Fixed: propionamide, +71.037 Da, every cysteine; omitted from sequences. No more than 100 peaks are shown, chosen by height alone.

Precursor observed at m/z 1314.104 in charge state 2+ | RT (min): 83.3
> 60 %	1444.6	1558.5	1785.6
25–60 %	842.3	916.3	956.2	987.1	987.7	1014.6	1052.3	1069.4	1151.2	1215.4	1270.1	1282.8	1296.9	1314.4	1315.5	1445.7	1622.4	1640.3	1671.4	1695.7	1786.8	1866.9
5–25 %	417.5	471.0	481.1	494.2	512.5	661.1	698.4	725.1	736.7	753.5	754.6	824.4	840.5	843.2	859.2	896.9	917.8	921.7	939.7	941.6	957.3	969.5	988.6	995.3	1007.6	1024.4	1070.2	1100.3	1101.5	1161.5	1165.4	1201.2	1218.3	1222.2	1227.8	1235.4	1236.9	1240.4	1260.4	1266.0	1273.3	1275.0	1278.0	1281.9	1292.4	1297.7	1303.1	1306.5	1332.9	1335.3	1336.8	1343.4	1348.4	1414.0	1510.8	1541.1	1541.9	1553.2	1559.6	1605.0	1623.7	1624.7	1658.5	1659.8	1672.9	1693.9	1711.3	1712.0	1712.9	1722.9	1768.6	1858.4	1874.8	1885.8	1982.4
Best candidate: YYTAEDVNINTQDIAYM(+15.99)QETTK
ID confidence: 99%
PTMs: oxidation on M17
Formula: C113H171N27O43S
Calculated mass: 2626.1745 Da
Share of listed intensity explained: 39%
Bonds covered: 11 of 21
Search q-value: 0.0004
Observed mass: 2626.193 Da
Order taken from the database: T3-V7, M17-K22
Assignments:
471.0 a(4)
481.1 b(4)-H2O
725.1 b(6)-H2O
842.3 b(7)
843.2 b(7) isotope
916.3 y(7)
956.2 b(8)
957.3 b(8) isotope
987.1 y(8)
1052.3 b(9)-NH3
1069.4 b(9)
1070.2 b(9) isotope
1100.3 y(9)
1101.5 y(9) isotope
1151.2 y(20)++
1165.4 b(10)-H2O
1215.4 y(10)
1343.4 y(11)
1444.6 y(12)
1445.7 y(12) isotope
1558.5 y(13)
1559.6 y(13) isotope
1671.4 y(14)
1785.6 y(15)
1786.8 y(15) isotope
1874.8 b(16)

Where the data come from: Source species: Eubacterium maltosivorans. Peptides were generated by digestion with trypsin. The mass spectrometer used was LTQ Orbitrap, with CID as the fragmentation method. Expect fragment mass errors of up to 0.5 m/z.